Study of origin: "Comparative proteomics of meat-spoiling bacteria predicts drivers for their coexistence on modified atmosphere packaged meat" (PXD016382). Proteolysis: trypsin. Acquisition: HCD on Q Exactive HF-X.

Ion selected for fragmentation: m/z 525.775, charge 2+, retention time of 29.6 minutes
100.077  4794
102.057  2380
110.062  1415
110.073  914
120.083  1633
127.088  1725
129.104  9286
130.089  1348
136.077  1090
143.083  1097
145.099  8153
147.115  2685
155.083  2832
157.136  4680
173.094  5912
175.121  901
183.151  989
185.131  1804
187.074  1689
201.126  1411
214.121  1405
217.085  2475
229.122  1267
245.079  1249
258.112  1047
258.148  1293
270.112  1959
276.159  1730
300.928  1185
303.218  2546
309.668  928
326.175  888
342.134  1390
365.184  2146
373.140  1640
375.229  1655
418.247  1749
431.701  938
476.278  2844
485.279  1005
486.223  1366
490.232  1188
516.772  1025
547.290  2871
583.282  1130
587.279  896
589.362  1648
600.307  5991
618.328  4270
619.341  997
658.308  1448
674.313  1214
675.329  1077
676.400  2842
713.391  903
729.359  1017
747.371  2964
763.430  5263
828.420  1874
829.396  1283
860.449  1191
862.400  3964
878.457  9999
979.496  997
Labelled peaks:
mz,ion
147.115,y1 +K
276.159,y2 +E
375.229,y3 +V
476.278,y4 +T
589.362,y5 +L
676.400,y6 +S
763.430,y7 +S
878.457,y8 +D
173.094,b2 +AT
129.104,y1-H2O
130.089,y1-NH3
258.148,y2-H2O
860.449,y8-H2O
155.083,b2-H2O
270.112,b3-H2O
658.308,b7-H2O
145.099,a2
516.772,precursor-H2O++
102.057,imm E
First choice: ATDSSLTVEK, 99%
Modifications: none
Theoretical neutral mass: 1049.5241 Da
Share of listed intensity explained: 45%
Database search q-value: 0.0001
Neutral mass: 1049.535 Da
Order not fixed by the main ion series: A1-T2